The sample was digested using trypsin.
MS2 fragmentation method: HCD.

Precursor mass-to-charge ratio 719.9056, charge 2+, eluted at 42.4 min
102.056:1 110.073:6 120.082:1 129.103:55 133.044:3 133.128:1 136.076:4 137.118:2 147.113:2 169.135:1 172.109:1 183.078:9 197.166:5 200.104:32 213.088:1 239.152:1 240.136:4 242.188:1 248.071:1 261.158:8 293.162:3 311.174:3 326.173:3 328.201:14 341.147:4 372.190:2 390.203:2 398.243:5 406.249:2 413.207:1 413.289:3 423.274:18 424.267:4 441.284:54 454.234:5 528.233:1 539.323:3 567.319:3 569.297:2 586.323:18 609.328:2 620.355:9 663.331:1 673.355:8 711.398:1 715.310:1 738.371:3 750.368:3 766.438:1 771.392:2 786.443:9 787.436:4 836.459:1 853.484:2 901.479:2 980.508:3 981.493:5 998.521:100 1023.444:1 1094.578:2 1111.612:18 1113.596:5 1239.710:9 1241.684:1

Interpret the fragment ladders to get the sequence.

In neutral form, the 2+ precursor at m/z 719.9056 has a mass of 1437.797 Da.

For the y series, read from the C-terminus and start from water plus a proton (19.018):
y1 147.113: +128.095 = K
y2 261.158: +114.045 = N
y3 390.203: +129.045 = E
y5 586.323: +196.120 = a mass that would fit P + V
y6 673.355: +87.032 = S
y7 786.443: +113.088 = L/I
y8 901.479: +115.036 = D
y9 998.521: +97.042 = P
y10 1111.612: +113.091 = L/I
y11 1239.710: +128.098 = K
Spacing between the final y ion and MH+: 199.09 = a mass that would fit A + Q

b series (read from the N-terminus; start 1.007, a proton):
b2 200.104: +199.097 = a mass that would fit A + Q
b3 328.201: +128.097 = K
b4 441.284: +113.083 = L/I
b(n) 853.484: +412.200 = residues not identified by this step

Sequence with mass gaps: {199.097}KLPDLS{196.120}ENK. L is written for L/I.

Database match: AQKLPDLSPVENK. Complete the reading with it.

199.097 = AQ (calculated 199.096)
196.120 = PV (calculated 196.121)
The whole peptide comes to 1437.783 Da, against 1437.797 measured.

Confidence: 0.99
Interpreted peaks: 998.521 [y9]; 129.103 [y1-18]; 441.284 [b4]; 200.104 [b2]; 1111.612 [y10]; 423.274 [b4-18]; 586.323 [y5]; 328.201 [b3]; 1239.710 [y11]; 620.355 [y11^2+]; 786.443 [y7]; 183.078 [b2-17]; 673.355 [y6]; 261.158 [y2]; 981.493 [y9-17]; 326.173 [int LPD]; 413.289 [a4]; 311.174 [b3-17]; 980.508 [y9-18]; 901.479 [y8]; 853.484 [b8]; 569.297 [y5-17]; 1094.578 [y10-17]; 390.203 [y3]; 609.328 [int PDLSPV]; 147.113 [y1]; 372.190 [y3-18]; 836.459 [b8-17]; 711.398 [precursor-17^2+]; 102.056 [Imm-E]; 172.109 [a2]; 413.207 [int PDLS]; 213.088 [int PD]; 242.188 [int KL]